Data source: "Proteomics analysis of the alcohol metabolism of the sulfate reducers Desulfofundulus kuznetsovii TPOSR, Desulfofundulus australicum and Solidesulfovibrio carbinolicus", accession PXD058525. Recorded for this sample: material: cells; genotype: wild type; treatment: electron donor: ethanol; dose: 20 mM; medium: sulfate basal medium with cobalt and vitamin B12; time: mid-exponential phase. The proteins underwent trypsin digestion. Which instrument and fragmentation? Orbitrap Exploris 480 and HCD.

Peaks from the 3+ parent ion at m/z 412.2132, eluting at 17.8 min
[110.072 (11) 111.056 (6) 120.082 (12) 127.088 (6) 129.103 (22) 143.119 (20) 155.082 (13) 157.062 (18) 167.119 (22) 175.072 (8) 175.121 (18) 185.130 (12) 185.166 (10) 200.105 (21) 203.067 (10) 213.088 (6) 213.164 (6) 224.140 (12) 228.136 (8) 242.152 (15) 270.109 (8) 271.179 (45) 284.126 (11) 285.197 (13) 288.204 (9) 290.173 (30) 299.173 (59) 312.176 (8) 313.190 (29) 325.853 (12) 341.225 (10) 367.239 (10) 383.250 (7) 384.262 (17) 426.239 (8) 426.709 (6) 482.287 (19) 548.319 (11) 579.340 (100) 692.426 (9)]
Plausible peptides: {"SDGPDALPGLHR": "99%"}
Modifications: none
Molecular formula: C52H83N17O18
Error: +6.1 ppm
Bond coverage: 7 of 11
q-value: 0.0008
Source protein: histidine kinase (C3Y92_18755, A0A4P6HPX3)
Fragment ions:
579.340  y5
290.173  y5²⁺
482.287  y4
175.121  y1
325.853  y9³⁺
110.072  imm H
284.126  PDA internal
203.067  b2
692.426  y6
270.109  DGP internal
312.176  y2
175.072  a2